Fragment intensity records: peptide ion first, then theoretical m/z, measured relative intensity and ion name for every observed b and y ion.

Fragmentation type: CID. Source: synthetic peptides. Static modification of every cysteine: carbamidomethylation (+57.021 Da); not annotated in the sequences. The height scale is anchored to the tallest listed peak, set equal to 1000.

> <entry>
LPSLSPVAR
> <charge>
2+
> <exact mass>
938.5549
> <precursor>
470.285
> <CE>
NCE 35
	175.119; 9 (y_1+)
	211.144; 92 (b_2+)
	221.642; 7 (y_4++)
	246.156; 6 (y_2+)
	265.158; 11 (y_5++)
	298.176; 54 (b_3+)
	321.700; 1 (y_6++)
	345.224; 5 (y_3+)
	365.216; 20 (y_7++)
	411.260; 50 (b_4+)
	413.743; 1000 (y_8++)
	442.277; 185 (y_4+)
	498.292; 39 (b_5+)
	529.309; 271 (y_5+)
	595.345; 1 (b_6+)
	642.393; 93 (y_6+)
	694.413; 4 (b_7+)
	729.425; 334 (y_7+)
	765.451; 4 (b_8+)
	826.478; 40 (y_8+)

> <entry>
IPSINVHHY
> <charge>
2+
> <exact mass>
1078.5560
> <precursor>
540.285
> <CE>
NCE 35
	182.081; 23 (y_1+)
	211.144; 23 (b_2+)
	278.137; 1 (y_4++)
	298.176; 18 (b_3+)
	319.140; 69 (y_2+)
	335.159; 9 (y_5++)
	381.219; 2 (b_7++)
	391.701; 4 (y_6++)
	411.260; 11 (b_4+)
	435.217; 116 (y_7++)
	449.748; 150 (b_8++)
	456.199; 40 (y_3+)
	483.743; 1000 (y_8++)
	525.303; 12 (b_5+)
	555.267; 16 (y_4+)
	624.372; 13 (b_6+)
	669.310; 80 (y_5+)
	761.430; 87 (b_7+)
	782.394; 34 (y_6+)
	869.426; 133 (y_7+)
	898.489; 44 (b_8+)
	966.479; 43 (y_8+)

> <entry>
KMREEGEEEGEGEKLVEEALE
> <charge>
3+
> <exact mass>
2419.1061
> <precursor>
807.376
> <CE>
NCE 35
	260.143; 1 (b_2+)
	261.145; 34 (y_2+)
	273.147; 1 (b_4++)
	332.182; 9 (y_3+)
	337.668; 4 (b_5++)
	366.179; 1 (b_6++)
	416.244; 4 (b_3+)
	430.700; 9 (b_7++)
	461.224; 12 (y_4+)
	495.221; 22 (b_8++)
	530.282; 2 (y_9++)
	545.286; 7 (b_4+)
	559.743; 33 (b_9++)
	588.253; 16 (b_10++)
	590.267; 19 (y_5+)
	623.314; 1 (y_11++)
	652.775; 53 (b_11++)
	674.329; 14 (b_5+)
	689.335; 10 (y_6+)
	716.346; 8 (y_13++)
	731.350; 9 (b_6+)
	745.807; 93 (b_13++)
	780.867; 11 (y_14++)
	802.419; 1 (y_7+)
	809.854; 6 (b_14++)
	845.389; 2 (y_15++)
	860.393; 7 (b_7+)
	866.396; 75 (b_15++)
	915.931; 279 (b_16++)
	930.514; 16 (y_8+)
	938.421; 4 (y_17++)
	980.452; 151 (b_17++)
	989.436; 16 (b_8+)
	1002.942; 5 (y_18++)
	1044.973; 240 (b_18++)
	1059.557; 7 (y_9+)
	1080.492; 1000 (b_19++)
	1080.993; 1000 (y_19++)
	1116.578; 26 (y_10+)
	1118.478; 16 (b_9+)
	1137.034; 430 (b_20++)
	1146.513; 28 (y_20++)
	1175.500; 2 (b_10+)
	1245.621; 4 (y_11+)
	1302.642; 9 (y_12+)
	1304.542; 10 (b_11+)
	1361.564; 1 (b_12+)
	1431.685; 2 (y_13+)
	1490.606; 3 (b_13+)
	1618.701; 1 (b_14+)
	1689.770; 1 (y_15+)
	1746.792; 1 (y_16+)

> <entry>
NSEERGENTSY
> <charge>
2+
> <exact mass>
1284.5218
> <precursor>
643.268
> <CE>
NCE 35
	182.081; 34 (y_1+)
	202.082; 68 (b_2+)
	269.113; 419 (y_2+)
	331.125; 76 (b_3+)
	337.149; 2 (b_6++)
	370.161; 132 (y_3+)
	401.670; 22 (b_7++)
	458.691; 35 (b_8++)
	460.167; 49 (b_4+)
	478.209; 31 (y_8++)
	484.204; 171 (y_4+)
	509.215; 191 (b_9++)
	542.731; 43 (y_9++)
	552.731; 1000 (b_10++)
	586.247; 119 (y_10++)
	613.246; 67 (y_5+)
	616.269; 465 (b_5+)
	670.268; 70 (y_6+)
	673.290; 35 (b_6+)
	802.333; 475 (b_7+)
	826.369; 114 (y_7+)
	916.375; 411 (b_8+)
	955.412; 209 (y_8+)
	1017.423; 685 (b_9+)
	1084.454; 177 (y_9+)
	1104.455; 230 (b_10+)
	1171.486; 3 (y_10+)

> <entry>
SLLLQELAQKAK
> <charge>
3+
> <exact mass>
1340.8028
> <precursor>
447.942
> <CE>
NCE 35
	147.113; 1 (y_1+)
	201.123; 157 (b_2+)
	218.150; 2 (y_2+)
	237.655; 1 (y_4++)
	273.174; 6 (y_5++)
	314.207; 35 (b_3+)
	329.716; 8 (y_6++)
	346.245; 4 (y_3+)
	394.237; 7 (y_7++)
	427.292; 9 (b_4+)
	458.267; 29 (y_8++)
	474.303; 3 (y_4+)
	514.809; 143 (y_9++)
	545.341; 7 (y_5+)
	555.350; 1 (b_5+)
	562.837; 4 (b_10++)
	571.351; 1000 (y_10++)
	598.356; 1 (b_11++)
	627.893; 17 (y_11++)
	658.425; 2 (y_6+)
	684.393; 4 (b_6+)
	787.467; 1 (y_7+)
	797.477; 1 (b_7+)
	868.514; 1 (b_8+)
	915.526; 1 (y_8+)
	996.572; 1 (b_9+)

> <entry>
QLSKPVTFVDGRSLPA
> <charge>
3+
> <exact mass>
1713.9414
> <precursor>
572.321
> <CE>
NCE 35
	187.108; 199 (y_2+)
	229.142; 1 (b_4++)
	242.150; 7 (b_2+)
	272.166; 2 (y_5++)
	300.192; 8 (y_3+)
	300.677; 8 (y_6++)
	327.203; 1 (b_6++)
	329.182; 4 (b_3+)
	358.190; 10 (y_7++)
	377.727; 3 (b_7++)
	387.224; 2 (y_4+)
	407.725; 53 (y_8++)
	451.261; 29 (b_8++)
	457.277; 5 (b_4+)
	481.259; 30 (y_9++)
	500.795; 80 (b_9++)
	531.783; 12 (y_10++)
	554.330; 35 (b_5+)
	558.308; 39 (b_10++)
	600.346; 87 (y_6+)
	629.843; 9 (y_12++)
	653.398; 7 (b_6+)
	664.870; 7 (b_12++)
	693.891; 6 (y_13++)
	708.386; 25 (b_13++)
	715.373; 274 (y_7+)
	737.407; 141 (y_14++)
	754.446; 15 (b_7+)
	764.928; 1000 (b_14++)
	793.949; 9 (y_15++)
	813.454; 9 (b_15++)
	814.442; 77 (y_8+)
	901.514; 21 (b_8+)
	961.510; 18 (y_9+)
	1000.583; 2 (b_9+)
	1062.558; 7 (y_10+)
	1115.609; 1 (b_10+)
	1161.626; 1 (y_11+)
	1258.679; 2 (y_12+)

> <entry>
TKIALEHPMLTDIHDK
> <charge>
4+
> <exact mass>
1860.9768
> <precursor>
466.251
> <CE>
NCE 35
	147.113; 19 (y_1+)
	171.432; 5 (y_4+++)
	172.121; 6 (b_3++)
	200.103; 99 (y_3++)
	230.150; 188 (b_2+)
	243.457; 20 (y_6+++)
	256.645; 712 (y_4++)
	262.140; 66 (y_2+)
	264.181; 7 (b_5++)
	265.157; 12 (b_7+++)
	281.152; 9 (y_7+++)
	314.158; 31 (y_5++)
	328.703; 7 (b_6++)
	341.188; 15 (b_9+++)
	343.234; 130 (b_3+)
	357.183; 206 (y_9+++)
	364.682; 46 (y_6++)
	397.232; 157 (b_7++)
	399.199; 269 (y_3+)
	414.271; 54 (b_4+)
	421.224; 26 (y_7++)
	445.884; 69 (y_11+++)
	450.908; 123 (b_12+++)
	483.578; 89 (y_12+++)
	507.257; 375 (y_13+++)
	511.279; 63 (b_9++)
	512.283; 76 (y_4+)
	527.355; 30 (b_5+)
	534.289; 50 (b_14+++)
	535.271; 189 (y_9++)
	544.952; 833 (y_14+++)
	567.821; 198 (b_10++)
	572.631; 131 (b_15+++)
	587.650; 24 (y_15+++)
	603.800; 94 (y_10++)
	618.344; 29 (b_11++)
	627.310; 78 (y_5+)
	656.398; 41 (b_6+)
	668.322; 122 (y_11++)
	675.858; 1000 (b_12++)
	724.864; 656 (y_12++)
	728.357; 64 (y_6+)
	732.400; 44 (b_13++)
	760.382; 345 (y_13++)
	793.457; 90 (b_7+)
	841.441; 26 (y_7+)
	972.482; 5 (y_8+)
	1021.550; 3 (b_9+)
	1069.535; 20 (y_9+)
	1206.594; 3 (y_10+)
	1235.682; 1 (b_11+)
	1335.636; 1 (y_11+)

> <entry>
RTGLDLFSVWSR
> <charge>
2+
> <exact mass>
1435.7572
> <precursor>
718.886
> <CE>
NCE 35
	258.156; 7 (b_2+)
	262.151; 13 (y_2+)
	315.178; 9 (b_3+)
	391.203; 1 (y_6++)
	402.224; 4 (b_7++)
	428.262; 40 (b_4+)
	445.740; 25 (b_8++)
	448.230; 27 (y_3+)
	495.274; 3 (b_9++)
	543.289; 793 (b_5+)
	547.299; 24 (y_4+)
	561.801; 2 (y_9++)
	590.311; 6 (y_10++)
	631.830; 7 (b_11++)
	634.331; 45 (y_5+)
	640.835; 6 (y_11++)
	656.373; 44 (b_6+)
	781.399; 67 (y_6+)
	803.441; 55 (b_7+)
	890.473; 51 (b_8+)
	894.483; 1000 (y_7+)
	989.541; 177 (b_9+)
	1009.510; 54 (y_8+)
	1122.594; 15 (y_9+)
	1175.621; 66 (b_10+)
	1179.616; 58 (y_10+)
	1262.653; 84 (b_11+)
	1280.663; 112 (y_11+)

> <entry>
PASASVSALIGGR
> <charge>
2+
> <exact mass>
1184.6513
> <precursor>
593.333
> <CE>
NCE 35
	169.097; 16 (b_2+)
	175.119; 15 (y_1+)
	232.140; 42 (y_2+)
	256.129; 110 (b_3+)
	289.162; 286 (y_3+)
	327.166; 142 (b_4+)
	337.203; 29 (y_7++)
	402.246; 269 (y_4+)
	414.198; 104 (b_5+)
	430.253; 5 (y_9++)
	465.772; 7 (y_10++)
	509.288; 16 (y_11++)
	513.267; 151 (b_6+)
	515.330; 240 (y_5+)
	544.807; 12 (y_12++)
	586.367; 289 (y_6+)
	600.299; 13 (b_7+)
	671.336; 39 (b_8+)
	673.399; 1000 (y_7+)
	772.468; 329 (y_8+)
	784.420; 119 (b_9+)
	859.500; 551 (y_9+)
	897.504; 209 (b_10+)
	930.537; 154 (y_10+)
	954.525; 46 (b_11+)
	1011.547; 16 (b_12+)
	1017.569; 508 (y_11+)
	1088.606; 65 (y_12+)